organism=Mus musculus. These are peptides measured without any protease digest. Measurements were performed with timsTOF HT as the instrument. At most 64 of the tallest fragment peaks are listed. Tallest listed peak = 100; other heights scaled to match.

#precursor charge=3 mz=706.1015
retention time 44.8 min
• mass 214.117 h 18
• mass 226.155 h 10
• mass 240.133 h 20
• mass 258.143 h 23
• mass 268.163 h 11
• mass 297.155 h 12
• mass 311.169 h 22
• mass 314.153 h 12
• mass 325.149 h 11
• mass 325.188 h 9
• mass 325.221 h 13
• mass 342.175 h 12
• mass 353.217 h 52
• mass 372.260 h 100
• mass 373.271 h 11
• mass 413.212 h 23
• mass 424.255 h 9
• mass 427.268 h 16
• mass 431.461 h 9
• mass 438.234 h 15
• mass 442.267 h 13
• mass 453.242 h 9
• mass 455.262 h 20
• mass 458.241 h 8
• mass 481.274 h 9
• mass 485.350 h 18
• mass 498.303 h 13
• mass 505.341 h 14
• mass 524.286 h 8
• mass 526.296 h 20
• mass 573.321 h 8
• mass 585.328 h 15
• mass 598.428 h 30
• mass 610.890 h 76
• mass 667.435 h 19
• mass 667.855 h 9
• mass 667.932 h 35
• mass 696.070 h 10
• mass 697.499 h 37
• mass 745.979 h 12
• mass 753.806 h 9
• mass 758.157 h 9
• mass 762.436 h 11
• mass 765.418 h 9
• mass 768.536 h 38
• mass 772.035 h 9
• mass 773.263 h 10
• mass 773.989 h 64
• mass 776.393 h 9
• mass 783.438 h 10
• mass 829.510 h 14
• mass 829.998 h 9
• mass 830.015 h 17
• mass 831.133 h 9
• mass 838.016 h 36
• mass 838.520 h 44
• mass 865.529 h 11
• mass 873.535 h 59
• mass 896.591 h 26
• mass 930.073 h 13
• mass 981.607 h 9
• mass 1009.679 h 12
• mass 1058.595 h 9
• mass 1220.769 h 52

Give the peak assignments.
y3 at 372.260, y4 at 485.350, y5 at 598.428, y6 at 697.499, y7 at 768.536, y8 at 896.591, y9 at 1009.679, y9++ at 505.341, y11 at 1220.769, y11++ at 610.890, y12++ at 667.435, y15++ at 773.989, y16++ at 838.016, y17++ at 873.535, y18++ at 930.073, b3 at 258.143, b5 at 442.267, b9 at 783.438, y16-NH3++ at 829.510, b3-H2O at 240.133, b4-H2O at 353.217, b5-H2O at 424.255, b9-H2O at 765.418, internal-GGV at 214.117, internal-PK at 226.155, internal-LPN at 325.188, internal-QGGV at 342.175, internal-PNIQA at 524.286, y16-NH3++ 13C at 830.015, y16++ 13C at 838.520

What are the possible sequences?
1. GVTIAQGGVLPNIQAVLLPKK (confidence 99%)